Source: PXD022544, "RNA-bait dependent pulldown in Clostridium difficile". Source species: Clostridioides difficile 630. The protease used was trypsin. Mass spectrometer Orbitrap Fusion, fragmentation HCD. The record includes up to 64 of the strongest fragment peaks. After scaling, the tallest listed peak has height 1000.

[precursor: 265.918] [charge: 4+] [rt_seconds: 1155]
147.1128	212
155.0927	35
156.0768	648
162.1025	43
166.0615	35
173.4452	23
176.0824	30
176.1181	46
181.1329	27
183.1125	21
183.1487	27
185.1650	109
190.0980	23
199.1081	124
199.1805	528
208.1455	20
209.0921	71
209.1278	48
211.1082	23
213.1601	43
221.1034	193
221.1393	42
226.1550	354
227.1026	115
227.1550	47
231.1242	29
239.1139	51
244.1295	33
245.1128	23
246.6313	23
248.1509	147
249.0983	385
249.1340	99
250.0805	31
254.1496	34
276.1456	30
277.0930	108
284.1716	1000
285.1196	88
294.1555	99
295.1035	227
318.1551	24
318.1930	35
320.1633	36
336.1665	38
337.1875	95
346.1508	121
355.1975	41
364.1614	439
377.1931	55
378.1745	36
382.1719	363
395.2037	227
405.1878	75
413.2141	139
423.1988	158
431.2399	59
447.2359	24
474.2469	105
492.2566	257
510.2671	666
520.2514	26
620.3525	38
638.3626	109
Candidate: VLLPKPEHK
Confidence: 0.99
Chemical formula: C50H85N13O12; Explained intensity: 42%; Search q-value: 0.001; Protein match: Polyribonucleotide nucleotidyltransferase (pnp, Q18BI4); Residues whose order the peaks leave open: V1-L2, L3-P4
Ions assigned: {"y1": 147.1128, "a2": 185.1650, "b2": 213.1601, "y4-H2O++": 246.6313, "y2": 284.1716, "KPE-H2O internal": 337.1875, "PEH-H2O internal": 346.1508, "KPE internal": 355.1975, "PEH internal": 364.1614, "y3-H2O": 395.2037, "y3": 413.2141, "y4-H2O": 492.2566, "y4": 510.2671, "y5-H2O": 620.3525, "y5": 638.3626}